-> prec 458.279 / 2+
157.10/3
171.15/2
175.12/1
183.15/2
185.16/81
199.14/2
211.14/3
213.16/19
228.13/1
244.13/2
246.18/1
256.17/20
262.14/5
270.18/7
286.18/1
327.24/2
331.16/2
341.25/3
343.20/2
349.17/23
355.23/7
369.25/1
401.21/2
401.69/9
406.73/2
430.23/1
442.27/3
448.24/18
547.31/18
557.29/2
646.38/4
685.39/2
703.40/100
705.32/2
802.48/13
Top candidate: LVGVVVSDK, near certain, 99%
Calculated mass: 914.5437 Da; Matched intensity: 89%; Bond coverage: 6 of 8; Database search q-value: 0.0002; Source protein: Small ribosomal subunit protein uS17 (rpsQ, O66439); Position in protein: 17-25; Protein's organism: Aquifex aeolicus; Observed mass: 914.543 Da
Peaks accounted for: 703.40 y7, 185.16 a2, 349.17 y3, 256.17 int VGV, 213.16 b2, 547.31 y5, 448.24 y4, 355.23 int VGVV, 270.18 b3, 262.14 y2, 646.38 y6, 341.25 a4, 157.10 int VG, 343.20 y7-18^2, 199.14 int VV, 331.16 y3-18, 685.39 y7-18, 171.15 int VV-28, 401.21 int VVSD, 244.13 y2-18, 430.23 y4-18, 369.25 b4, 286.18 int VVS

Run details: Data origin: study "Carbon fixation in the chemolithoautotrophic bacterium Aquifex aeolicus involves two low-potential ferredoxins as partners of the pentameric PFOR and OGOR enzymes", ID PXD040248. The biological material was derived from Aquifex aeolicus. The sample: strain: VF5; material: cells; medium: SME mineral medium with thiosulfate under H2/CO2; time: late exponential phase; extract: total protein extract (5% SDS), S-Trap digestion. Peptides were generated by digestion with trypsin. The peptide ions were fragmented by HCD; the mass spectrometer was Q Exactive.